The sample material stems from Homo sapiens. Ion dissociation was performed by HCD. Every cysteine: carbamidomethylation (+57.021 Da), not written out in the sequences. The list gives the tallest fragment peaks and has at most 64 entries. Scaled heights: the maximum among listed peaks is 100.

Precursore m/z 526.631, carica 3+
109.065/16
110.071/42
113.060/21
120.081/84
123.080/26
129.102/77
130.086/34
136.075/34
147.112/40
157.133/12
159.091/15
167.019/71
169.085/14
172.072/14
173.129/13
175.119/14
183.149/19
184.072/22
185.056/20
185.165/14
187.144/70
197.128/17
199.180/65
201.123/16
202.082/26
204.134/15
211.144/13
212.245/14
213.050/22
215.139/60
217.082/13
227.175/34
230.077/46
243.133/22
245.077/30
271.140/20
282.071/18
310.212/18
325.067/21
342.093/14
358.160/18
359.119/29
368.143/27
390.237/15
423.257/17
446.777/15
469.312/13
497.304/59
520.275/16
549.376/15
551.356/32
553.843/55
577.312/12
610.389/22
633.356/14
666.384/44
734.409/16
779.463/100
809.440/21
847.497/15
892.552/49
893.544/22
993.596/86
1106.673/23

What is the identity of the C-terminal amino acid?
That is lysine (K).

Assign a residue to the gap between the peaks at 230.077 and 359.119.
The interval measures 129.042 and matches glutamate (E), residue mass 129.043.

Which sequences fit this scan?
NDEIITILDKYLK, almost certain, 99%

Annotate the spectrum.
147.112 y1, 423.257 y3, 551.356 y4, 666.384 y5, 779.463 y6, 390.237 y6++, 892.552 y7, 446.777 y7++, 993.596 y8, 497.304 y8++, 1106.673 y9, 553.843 y9++, 610.389 y10++, 230.077 b2, 359.119 b3, 129.102 y1-H2O, 130.086 y1-NH3, 213.050 b2-NH3, 342.093 b3-NH3, 202.082 a2, 187.144 int. IT-CO, 197.128 int. IT-H2O, 199.180 int. II-CO, 215.139 int. IT, 217.082 int. DE-CO, 227.175 int. II, 243.133 int. EI, 245.077 int. DE, 358.160 int. DEI, 520.275 int. LDKY, 136.075 imm(Y)

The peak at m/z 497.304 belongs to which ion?
m/z 497.304 is identified as y8++, representing the last 8 residues (TILDKYLK), charge 2+.

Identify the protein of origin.
Cytoplasmic FMR1-interacting protein 1 (CYFIP1, Q7L576), residues 1215 to 1227.

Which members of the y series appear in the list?
y1, y3, y4, y5, y6, y7, y8, y9 and y10.